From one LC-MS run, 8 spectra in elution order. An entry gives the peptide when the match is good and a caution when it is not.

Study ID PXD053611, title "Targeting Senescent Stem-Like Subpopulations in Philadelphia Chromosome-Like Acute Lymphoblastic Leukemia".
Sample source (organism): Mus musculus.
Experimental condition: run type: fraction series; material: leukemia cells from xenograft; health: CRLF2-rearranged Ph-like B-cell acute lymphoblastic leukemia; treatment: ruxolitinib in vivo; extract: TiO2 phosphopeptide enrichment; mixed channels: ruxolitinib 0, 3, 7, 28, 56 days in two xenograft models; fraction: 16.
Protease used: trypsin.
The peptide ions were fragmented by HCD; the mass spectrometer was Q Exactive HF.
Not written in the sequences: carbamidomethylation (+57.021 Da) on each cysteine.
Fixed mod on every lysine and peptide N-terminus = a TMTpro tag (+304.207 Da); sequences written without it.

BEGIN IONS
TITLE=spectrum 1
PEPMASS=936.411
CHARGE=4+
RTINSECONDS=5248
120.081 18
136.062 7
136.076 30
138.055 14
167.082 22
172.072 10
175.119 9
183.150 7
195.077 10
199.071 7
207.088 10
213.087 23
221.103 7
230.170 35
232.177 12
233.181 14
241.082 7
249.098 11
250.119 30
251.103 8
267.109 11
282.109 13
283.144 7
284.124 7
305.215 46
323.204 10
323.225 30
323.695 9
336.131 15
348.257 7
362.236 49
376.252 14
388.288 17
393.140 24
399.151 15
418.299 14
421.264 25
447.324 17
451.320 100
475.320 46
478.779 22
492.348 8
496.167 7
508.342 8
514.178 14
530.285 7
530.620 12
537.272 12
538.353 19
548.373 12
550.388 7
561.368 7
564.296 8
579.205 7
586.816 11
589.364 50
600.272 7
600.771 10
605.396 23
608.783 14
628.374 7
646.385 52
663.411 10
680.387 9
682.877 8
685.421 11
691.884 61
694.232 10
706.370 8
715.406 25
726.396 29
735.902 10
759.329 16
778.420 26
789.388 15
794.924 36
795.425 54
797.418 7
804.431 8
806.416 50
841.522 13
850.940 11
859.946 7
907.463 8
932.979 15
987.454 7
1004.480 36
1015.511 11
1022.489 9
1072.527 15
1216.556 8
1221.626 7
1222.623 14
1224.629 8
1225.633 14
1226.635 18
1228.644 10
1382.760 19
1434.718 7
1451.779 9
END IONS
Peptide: GLNGCES(+79.97)PDADDYFEHS(+79.97)PLSEDRFSK with an M+2 precursor (0.99)
Formula: C142[13C]14H234N36[15N]4O60P2S; Source protein: Myocyte-specific enhancer factor 2A (Mef2a, Q60929); Location: 92-117
Peak assignments: 451.32 y1; 691.88 y9^2; 795.43 y11-H3PO4^2 M+1; 646.39 b4; 806.42 b5; 589.36 b3; 362.24 b1; 305.22 whole tag; 475.32 b2; 1004.48 b7-H3PO4; 794.92 y11-H3PO4^2; 136.08 imm. Y; 726.40 y10-H3PO4^2; 778.42 a5; 421.26 y4^2; 213.09 internal PD; 478.78 y5^2; 538.35 y2; 1382.76 y9; 120.08 imm. F; 447.32 a2; 399.15 internal PDAD; 789.39 b5-NH3; 932.98 y13-H3PO4^2; 514.18 internal PDADD; 841.52 y4; 586.82 y7^2; 267.11 internal EH; 249.10 internal EH-H2O; 685.42 y3; 172.07 internal NG; 1451.78 y10-H3PO4; 1216.56 b9-H3PO4; 682.88 y9-H2O^2; 561.37 a3; 284.12 internal PDA; 628.37 b4-H2O

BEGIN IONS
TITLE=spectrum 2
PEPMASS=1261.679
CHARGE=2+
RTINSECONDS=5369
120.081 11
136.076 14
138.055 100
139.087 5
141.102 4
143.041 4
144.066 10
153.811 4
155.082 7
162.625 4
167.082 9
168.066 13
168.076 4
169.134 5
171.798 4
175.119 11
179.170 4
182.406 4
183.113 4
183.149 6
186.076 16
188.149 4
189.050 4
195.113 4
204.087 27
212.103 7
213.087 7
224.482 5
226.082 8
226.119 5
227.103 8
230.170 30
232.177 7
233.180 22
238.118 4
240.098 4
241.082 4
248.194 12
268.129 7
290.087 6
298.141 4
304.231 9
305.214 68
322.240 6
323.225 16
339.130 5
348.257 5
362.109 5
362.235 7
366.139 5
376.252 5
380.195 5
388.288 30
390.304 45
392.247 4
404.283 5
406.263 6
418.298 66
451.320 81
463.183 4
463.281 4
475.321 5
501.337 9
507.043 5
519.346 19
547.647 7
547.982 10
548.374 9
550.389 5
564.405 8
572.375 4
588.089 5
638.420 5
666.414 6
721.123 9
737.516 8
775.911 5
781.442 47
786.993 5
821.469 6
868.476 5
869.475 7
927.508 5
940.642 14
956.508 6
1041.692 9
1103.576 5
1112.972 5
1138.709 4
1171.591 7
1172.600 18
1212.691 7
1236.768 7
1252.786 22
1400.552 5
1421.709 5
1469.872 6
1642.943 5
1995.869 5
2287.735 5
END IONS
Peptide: LTFDSSFS(+79.97)PNTGKK with an M+1 precursor (0.55) / LTFDSS(+79.97)FSPNTGKK with an M+1 precursor (0.35) / LTFDS(+79.97)SFSPNTGKK with an M+1 precursor (0.05)
Same sequence; the site is what is uncertain.
Source protein: Non-selective voltage-gated ion channel VDAC1 (Vdac1, Q60932); Location: 110-123
Peak assignments for the first candidate: 451.32 y1; 305.21 whole tag; 418.30 b1; 781.44 b4; 390.30 a1; 1252.79 y6; 519.35 b2; 1172.60 b8-H3PO4 M+1; 940.64 y3; 120.08 imm. F; 1041.69 y4; 501.34 b2-H2O; 869.48 b5 M+1; 1171.59 b8-H3PO4; 666.41 b3; 638.42 a3; 868.48 b5; 1642.94 y10-H3PO4; 1138.71 y5-NH3

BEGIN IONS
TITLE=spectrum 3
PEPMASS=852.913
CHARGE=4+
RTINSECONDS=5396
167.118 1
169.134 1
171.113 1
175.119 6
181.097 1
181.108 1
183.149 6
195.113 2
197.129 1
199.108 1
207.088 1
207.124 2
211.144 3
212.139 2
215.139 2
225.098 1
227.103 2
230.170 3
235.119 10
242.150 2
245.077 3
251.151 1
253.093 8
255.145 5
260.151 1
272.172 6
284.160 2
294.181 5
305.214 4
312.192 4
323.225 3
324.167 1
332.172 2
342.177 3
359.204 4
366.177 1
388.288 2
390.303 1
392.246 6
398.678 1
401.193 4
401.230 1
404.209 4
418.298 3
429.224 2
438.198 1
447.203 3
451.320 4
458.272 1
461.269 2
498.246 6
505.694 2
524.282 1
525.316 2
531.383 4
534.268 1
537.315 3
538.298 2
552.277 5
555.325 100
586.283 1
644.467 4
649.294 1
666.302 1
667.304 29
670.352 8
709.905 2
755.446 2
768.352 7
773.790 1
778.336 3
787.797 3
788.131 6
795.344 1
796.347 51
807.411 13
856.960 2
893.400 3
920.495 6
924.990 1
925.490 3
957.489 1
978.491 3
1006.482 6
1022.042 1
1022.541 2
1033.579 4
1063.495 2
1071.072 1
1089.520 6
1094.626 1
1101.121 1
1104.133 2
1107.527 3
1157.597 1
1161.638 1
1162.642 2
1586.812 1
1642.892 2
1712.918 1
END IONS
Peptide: SCEEPLTPPPHS(+79.97)PTSMLQLIHDPVSPR with an M+2 precursor (0.45) / SCEEPLT(+79.97)PPPHSPTSMLQLIHDPVSPR with an M+2 precursor (0.25) / SCEEPLTPPPHSPTS(+79.97)MLQLIHDPVSPR with an M+2 precursor (0.10) / something unlisted (0.20)
Same sequence; the site is what is uncertain.
Peak assignments for the first candidate: 555.33 y5; 807.41 y7; 670.35 y6; 175.12 y1; 920.50 y8; 272.17 y2; 392.25 b1; 294.18 internal PLT-H2O; 552.28 b2; 255.15 y2-NH3; 312.19 internal PLT; 1033.58 y9; 359.20 y3; 404.21 y7^2; 305.21 whole tag; 537.32 y5-H2O; 342.18 y3-NH3; 538.30 y5-NH3; 429.22 internal PPPH; 284.16 internal PVS; 332.17 internal PPH; 1162.64 y10 M+1; 1161.64 y10; 366.18 internal IHD; 534.27 b2-H2O; 458.27 y4; 524.28 a2

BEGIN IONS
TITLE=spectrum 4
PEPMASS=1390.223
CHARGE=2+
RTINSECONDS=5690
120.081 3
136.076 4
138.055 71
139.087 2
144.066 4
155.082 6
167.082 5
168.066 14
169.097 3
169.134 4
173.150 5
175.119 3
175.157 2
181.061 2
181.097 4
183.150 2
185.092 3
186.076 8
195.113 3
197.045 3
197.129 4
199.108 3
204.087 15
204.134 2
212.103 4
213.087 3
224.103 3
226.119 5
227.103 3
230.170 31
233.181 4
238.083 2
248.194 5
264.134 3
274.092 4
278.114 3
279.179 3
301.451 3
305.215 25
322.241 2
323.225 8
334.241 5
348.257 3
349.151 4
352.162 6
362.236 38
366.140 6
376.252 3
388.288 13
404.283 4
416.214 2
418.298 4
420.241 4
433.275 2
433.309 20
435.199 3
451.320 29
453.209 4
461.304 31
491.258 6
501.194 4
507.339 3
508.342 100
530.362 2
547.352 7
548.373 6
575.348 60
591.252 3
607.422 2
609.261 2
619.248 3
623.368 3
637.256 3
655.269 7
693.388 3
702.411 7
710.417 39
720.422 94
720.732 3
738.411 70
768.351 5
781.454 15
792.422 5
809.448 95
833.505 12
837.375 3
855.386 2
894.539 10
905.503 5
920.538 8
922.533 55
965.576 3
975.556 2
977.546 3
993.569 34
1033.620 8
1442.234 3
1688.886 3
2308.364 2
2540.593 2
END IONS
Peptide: GVNYALAPGSQTS(+79.97)DLSLPDGK with an M+1 precursor (0.55) / GVNYALAPGSQT(+79.97)SDLSLPDGK with an M+1 precursor (0.25) / GVNYALAPGS(+79.97)QTSDLSLPDGK with an M+1 precursor (0.20)
Same sequence; the site is what is uncertain.
Peak assignments for the first candidate: 508.34 y2; 809.45 b5; 720.42 y4; 738.41 b4; 575.35 b3; 922.53 b6; 710.42 a4; 362.24 b1; 993.57 b7; 461.30 b2; 451.32 y1; 305.22 whole tag; 433.31 a2; 781.45 a5; 833.51 y5; 894.54 a6; 920.54 y6; 1033.62 y7; 547.35 a3; 702.41 y4-H2O; 155.08 internal PG; 226.12 internal APG; 792.42 b5-NH3; 334.24 a1; 905.50 b6-NH3; 136.08 imm. Y; 349.15 internal NYA; 213.09 internal PD; 169.10 internal AP; 965.58 a7; 185.09 internal PD-CO; 623.37 y3; 278.11 internal NY; 975.56 b7-H2O

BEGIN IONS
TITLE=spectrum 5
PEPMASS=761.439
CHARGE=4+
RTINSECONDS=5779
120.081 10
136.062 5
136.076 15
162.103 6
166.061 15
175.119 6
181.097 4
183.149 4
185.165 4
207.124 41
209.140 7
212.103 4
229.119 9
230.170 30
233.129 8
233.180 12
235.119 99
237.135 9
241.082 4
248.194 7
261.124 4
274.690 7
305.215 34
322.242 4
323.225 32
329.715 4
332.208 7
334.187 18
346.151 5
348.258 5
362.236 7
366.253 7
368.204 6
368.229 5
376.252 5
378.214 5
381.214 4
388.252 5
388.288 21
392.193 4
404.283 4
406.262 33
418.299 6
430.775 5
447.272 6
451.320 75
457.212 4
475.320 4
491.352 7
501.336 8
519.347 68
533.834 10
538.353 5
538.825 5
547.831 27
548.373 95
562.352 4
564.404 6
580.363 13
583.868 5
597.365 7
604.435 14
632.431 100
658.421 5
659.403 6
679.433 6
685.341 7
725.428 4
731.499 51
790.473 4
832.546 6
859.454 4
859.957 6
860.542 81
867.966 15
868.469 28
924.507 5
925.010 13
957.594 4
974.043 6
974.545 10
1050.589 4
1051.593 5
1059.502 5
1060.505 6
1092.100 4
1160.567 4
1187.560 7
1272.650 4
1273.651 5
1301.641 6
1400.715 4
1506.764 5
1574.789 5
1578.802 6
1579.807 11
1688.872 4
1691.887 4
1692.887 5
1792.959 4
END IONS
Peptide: TLIVEPHVIPNRGPYPYNQPK with an M+2 precursor (0.99)
Formula: C129[13C]14H224N32[15N]4O36; Source protein: RNA helicase aquarius (Aqr, Q8CFQ3); Location: 776-796
Peak assignments: 632.43 b3; 235.12 internal PH; 548.37 y2; 860.54 b5; 451.32 y1; 519.35 b2; 731.50 b4; 207.12 internal PH-CO; 305.22 whole tag; 406.26 b1; 868.47 y12^2 M+1; 547.83 b7^2; 334.19 internal PHV; 867.97 y12^2; 136.08 imm. Y; 604.44 a3; 925.01 y13^2 M+1; 974.55 y14^2 M+1; 237.14 internal HV; 229.12 internal VE; 501.34 b2-H2O; 233.13 internal PY-CO; 597.37 b8^2; 274.69 y2^2; 209.14 internal HV-CO; 685.34 internal PNRGPY; 491.35 a2; 974.04 y14^2; 859.96 y12-NH3^2 M+1; 447.27 internal PHVI; 368.20 internal PNR; 832.55 a5; 659.40 y3-NH3; 924.51 y13^2; 538.83 b7-H2O^2; 1051.59 y6 M+1; 658.42 y3-H2O; 1050.59 y6; 957.59 b6; 859.45 y12-NH3^2; 261.12 internal PY; 790.47 y4; 212.10 internal PN

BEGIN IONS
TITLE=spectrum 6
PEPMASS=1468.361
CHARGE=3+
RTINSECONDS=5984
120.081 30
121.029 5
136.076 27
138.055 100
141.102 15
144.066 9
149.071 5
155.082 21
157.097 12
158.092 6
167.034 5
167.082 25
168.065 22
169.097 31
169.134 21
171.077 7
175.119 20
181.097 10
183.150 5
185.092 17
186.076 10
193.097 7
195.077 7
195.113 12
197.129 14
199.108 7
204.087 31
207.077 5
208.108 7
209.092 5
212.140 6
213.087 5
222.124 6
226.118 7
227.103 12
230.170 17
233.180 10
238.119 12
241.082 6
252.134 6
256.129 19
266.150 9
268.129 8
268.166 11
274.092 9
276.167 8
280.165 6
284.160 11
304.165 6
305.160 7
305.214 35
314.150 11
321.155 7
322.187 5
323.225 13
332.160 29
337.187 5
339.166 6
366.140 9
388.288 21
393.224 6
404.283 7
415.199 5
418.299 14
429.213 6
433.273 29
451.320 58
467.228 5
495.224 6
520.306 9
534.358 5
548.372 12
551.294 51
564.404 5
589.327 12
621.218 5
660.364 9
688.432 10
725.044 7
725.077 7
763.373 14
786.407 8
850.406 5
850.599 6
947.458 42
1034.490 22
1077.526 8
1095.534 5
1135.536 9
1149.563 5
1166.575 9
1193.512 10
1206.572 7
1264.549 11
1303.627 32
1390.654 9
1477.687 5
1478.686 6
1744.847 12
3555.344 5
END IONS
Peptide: QSS(+79.97)ASGYQAPSTPSFPVSPAYYPGLSSPATSPSPDSAAFR with an M+1 precursor (0.65) / QSSAS(+79.97)GYQAPSTPSFPVSPAYYPGLSSPATSPSPDSAAFR with an M+1 precursor (0.30)
Same sequence; the site is what is uncertain.
Source protein: Tensin-1 (Tns1, E9Q0S6); Location: 1493-1532
Peak assignments for the first candidate: 551.29 y5; 947.46 y9; 305.21 whole tag; 1303.63 y13; 120.08 imm. F; 433.27 b1; 332.16 internal PSF; 136.08 imm. Y; 1034.49 y10; 175.12 y1; 256.13 internal APS; 763.37 y7; 1744.85 y18; 238.12 internal APS-H2O; 589.33 b3-H3PO4; 314.15 internal PSF-H2O; 284.16 internal PVS; 268.17 internal PGL; 1264.55 b9; 1193.51 b8; 520.31 b2; 1135.54 y11; 1166.58 b9-H3PO4; 1390.65 y14; 266.15 internal PVS-H2O; 660.36 b4-H3PO4; 305.16 y2-NH3; 1206.57 y12; 1478.69 y15 M+1; 158.09 y1-NH3; 429.21 internal PSFP; 393.22 y3; 495.22 internal PAYY; 1477.69 y15; 322.19 y2; 850.41 y8; 1095.53 b8-H3PO4

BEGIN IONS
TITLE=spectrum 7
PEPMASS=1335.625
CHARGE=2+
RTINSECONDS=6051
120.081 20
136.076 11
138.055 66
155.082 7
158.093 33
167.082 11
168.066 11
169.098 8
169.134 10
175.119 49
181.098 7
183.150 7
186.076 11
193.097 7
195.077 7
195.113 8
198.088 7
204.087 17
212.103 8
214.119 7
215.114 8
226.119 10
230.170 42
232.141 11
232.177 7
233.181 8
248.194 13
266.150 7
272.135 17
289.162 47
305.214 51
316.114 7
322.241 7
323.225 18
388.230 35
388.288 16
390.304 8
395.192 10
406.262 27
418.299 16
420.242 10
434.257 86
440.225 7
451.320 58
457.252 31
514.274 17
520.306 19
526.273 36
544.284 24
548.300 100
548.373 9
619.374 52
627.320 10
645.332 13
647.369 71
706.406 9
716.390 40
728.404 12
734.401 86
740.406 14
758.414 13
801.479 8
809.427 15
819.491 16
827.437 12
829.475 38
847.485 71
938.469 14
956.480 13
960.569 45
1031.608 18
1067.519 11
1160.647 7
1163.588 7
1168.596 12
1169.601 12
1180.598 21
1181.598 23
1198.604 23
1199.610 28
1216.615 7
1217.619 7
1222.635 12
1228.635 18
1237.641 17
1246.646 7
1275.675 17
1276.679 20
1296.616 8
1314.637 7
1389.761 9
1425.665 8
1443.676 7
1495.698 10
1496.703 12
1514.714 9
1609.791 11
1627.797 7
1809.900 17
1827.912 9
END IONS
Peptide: ENVSLLAEDLEES(+79.97)LTSS(+79.97)VGGR with an M+1 precursor (0.90) / ENVSLLAEDLEES(+79.97)LTS(+79.97)SVGGR with an M+1 precursor (0.10)
Same sequence; the site is what is uncertain.
Formula: C99[13C]7H180N26[15N]2O47P2; Source protein: Nuclear pore complex protein Nup133 (Nup133, Q8R0G9); Location: 476-496
Peak assignments for the first candidate: 548.30 b2; 734.40 b4; 434.26 b1; 647.37 b3; 847.49 b5; 619.37 a3; 305.21 whole tag; 175.12 y1; 289.16 y3; 960.57 b6; 716.39 b4-H2O; 829.48 b5-H2O; 388.23 y4; 158.09 y1-NH3; 457.25 y5-H3PO4; 406.26 a1; 544.28 y6-H3PO4; 1276.68 b9 M+1; 520.31 a2; 1031.61 b7; 272.14 y3-NH3; 1275.68 b9; 819.49 a5; 645.33 y7-H3PO4; 758.41 y8-H3PO4; 232.14 y2; 706.41 a4; 215.11 y2-NH3; 316.11 internal AED; 1160.65 b8; 214.12 internal NV

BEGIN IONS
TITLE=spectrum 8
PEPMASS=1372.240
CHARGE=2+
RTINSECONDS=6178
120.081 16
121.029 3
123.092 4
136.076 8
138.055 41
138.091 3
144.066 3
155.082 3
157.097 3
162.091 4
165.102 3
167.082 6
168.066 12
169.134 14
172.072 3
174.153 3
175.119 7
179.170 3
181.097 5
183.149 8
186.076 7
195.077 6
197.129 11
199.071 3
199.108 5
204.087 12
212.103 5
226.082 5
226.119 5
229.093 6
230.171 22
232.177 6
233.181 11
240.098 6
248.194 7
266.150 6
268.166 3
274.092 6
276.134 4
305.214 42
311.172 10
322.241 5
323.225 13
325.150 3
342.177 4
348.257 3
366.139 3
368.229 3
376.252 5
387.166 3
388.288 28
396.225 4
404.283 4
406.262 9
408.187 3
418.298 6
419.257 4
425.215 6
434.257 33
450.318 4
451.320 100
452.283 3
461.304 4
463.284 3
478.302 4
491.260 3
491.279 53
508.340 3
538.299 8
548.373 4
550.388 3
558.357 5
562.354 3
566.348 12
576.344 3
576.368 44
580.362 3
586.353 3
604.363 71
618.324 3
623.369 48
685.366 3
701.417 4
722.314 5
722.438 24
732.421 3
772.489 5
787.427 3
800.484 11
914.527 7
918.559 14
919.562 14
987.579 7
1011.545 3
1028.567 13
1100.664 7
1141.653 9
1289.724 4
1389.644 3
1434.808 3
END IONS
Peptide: EGLPVNNIFQQIS(+79.97)PVVGDK with an M+1 precursor (0.95)
Formula: C108[13C]14H199N26[15N]4O38P; Source protein: Mediator of RNA polymerase II transcription subunit 16 (Med16, Q6PGF3); Location: 302-320
Peak assignments: 451.32 y1; 604.36 b3; 491.28 b2; 623.37 y3; 576.37 a3; 305.21 whole tag; 434.26 b1; 722.44 y4; 120.08 imm. F; 169.13 internal PV-CO; 919.56 y6 M+1; 918.56 y6; 1028.57 b7; 566.35 y2; 800.48 b5; 197.13 internal PV; 311.17 internal PVN; 1141.65 b8; 406.26 a1; 538.30 internal PVNNI; 1100.66 y8-H3PO4; 987.58 y7-H3PO4; 914.53 b6; 425.22 internal PVNN; 229.09 internal NN; 772.49 a5; 276.13 internal FQ; 701.42 b4; 342.18 internal NNI; 586.35 b3-H2O; 1011.55 b7-NH3; 463.28 a2; 157.10 internal VG; 685.37 internal PVNNIF; 268.17 internal GLP